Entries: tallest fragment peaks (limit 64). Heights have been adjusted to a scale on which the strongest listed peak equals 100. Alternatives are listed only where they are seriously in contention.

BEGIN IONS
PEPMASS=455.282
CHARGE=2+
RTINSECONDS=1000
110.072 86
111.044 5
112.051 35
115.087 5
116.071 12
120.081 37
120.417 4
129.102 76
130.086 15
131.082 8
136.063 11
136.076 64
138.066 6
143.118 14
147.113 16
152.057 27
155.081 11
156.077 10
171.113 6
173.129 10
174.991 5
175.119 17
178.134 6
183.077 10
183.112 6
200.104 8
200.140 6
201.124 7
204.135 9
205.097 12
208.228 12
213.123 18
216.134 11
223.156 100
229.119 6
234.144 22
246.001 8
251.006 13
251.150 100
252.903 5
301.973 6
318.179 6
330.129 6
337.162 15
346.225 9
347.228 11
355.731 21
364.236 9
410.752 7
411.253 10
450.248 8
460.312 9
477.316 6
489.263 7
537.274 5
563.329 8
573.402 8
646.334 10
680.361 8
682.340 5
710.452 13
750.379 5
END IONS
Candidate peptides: {"AQHLLLSK": 0.99}
Molecular formula: C41H72N12O11
Theoretical neutral mass: 908.5444 Da
Intensity explained: 36%
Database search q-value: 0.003
Organism: Verticillium dahliae
Peptide ends: one end was not made by the enzyme
Order taken from the database: A1-Q2
Labelled peaks:
imm. H	110.072
y1-H2O	129.102
y1-NH3	130.086
y1	147.113
b2-NH3	183.077
b2	200.104
y2-H2O	216.134
y2	234.144
b3	337.162
y3	347.228
y6 2+	355.731
int(HLL)	364.236
y7-H2O 2+	410.752
y7-NH3 2+	411.253
b4	450.248
y4	460.312
int(HLLL)	477.316
b5	563.329
y5	573.402
y6	710.452

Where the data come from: Protease used: trypsin. Data were collected with HCD fragmentation on Q Exactive.